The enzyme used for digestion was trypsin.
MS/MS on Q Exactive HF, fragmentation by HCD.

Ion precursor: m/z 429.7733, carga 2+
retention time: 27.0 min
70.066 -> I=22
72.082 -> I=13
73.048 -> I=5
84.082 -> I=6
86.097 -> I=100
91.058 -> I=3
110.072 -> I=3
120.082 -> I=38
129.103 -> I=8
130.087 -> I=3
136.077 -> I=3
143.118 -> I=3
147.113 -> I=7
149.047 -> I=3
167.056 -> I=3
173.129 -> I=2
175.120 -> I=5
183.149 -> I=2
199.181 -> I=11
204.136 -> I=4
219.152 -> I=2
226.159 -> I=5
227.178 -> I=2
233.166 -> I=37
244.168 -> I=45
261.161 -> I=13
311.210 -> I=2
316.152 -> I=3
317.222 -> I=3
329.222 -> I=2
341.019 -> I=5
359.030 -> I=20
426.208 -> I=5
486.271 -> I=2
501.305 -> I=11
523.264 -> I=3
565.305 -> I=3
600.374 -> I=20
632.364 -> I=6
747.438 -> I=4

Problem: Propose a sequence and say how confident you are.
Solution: LLTDVIGK (confidence 90%)

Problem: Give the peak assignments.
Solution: {"y1+": 147.113, "y2+": 204.136, "y3+": 317.222, "y6+": 632.364, "b2+": 227.178, "y1-H2O+": 129.103, "y1-NH3+": 130.087, "a2+": 199.181, "internal TDV": 316.152, "immonium V": 72.082, "immonium K-NH3": 84.082, "immonium L/I": 86.097}

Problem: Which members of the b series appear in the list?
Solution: b2.